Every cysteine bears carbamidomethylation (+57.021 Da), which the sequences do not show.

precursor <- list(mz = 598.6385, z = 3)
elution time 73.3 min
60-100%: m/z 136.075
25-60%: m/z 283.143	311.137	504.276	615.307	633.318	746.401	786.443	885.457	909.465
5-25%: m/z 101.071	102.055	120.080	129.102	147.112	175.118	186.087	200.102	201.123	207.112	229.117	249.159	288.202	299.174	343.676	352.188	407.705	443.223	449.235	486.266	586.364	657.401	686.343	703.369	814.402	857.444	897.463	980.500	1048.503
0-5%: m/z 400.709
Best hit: RVETEAQAYLESEIR
Chance of being right: 0.99
PTMs: none
Theoretical neutral mass: 1792.8955 Da
Error: -1.0 ppm
Observed mass: 1792.894 Da
Assigned peaks:
ion	m/z
Imm-Y	136.075
y5	633.318
y6	746.401
b5	615.307
y7	909.465
y4	504.276
b7	814.402
b6	686.343
y8	980.500
b2-NH3++	120.080
y1	175.118
y2	288.202
b6++	343.676
b9	1048.503
Imm-Q	101.071
b8++	443.223
b7++	407.705
internal AQ	200.102
internal VE	229.117
Imm-E	102.055
internal VE-CO	201.123
b4	486.266

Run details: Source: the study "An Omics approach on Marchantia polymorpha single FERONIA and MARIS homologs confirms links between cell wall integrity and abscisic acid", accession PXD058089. The sample is from Marchantia polymorpha. Experimental condition: run type: fraction series; material: thallus with rhizoids; pooled conditions: Tak-1, Tak-2, Mpfer-1, Mpmri-1; extract: strong cation exchange fractionation; fraction: SCX fraction 8. Enzymatic digestion was performed using trypsin. The spectra come from Q Exactive Plus, and fragmentation was by HCD.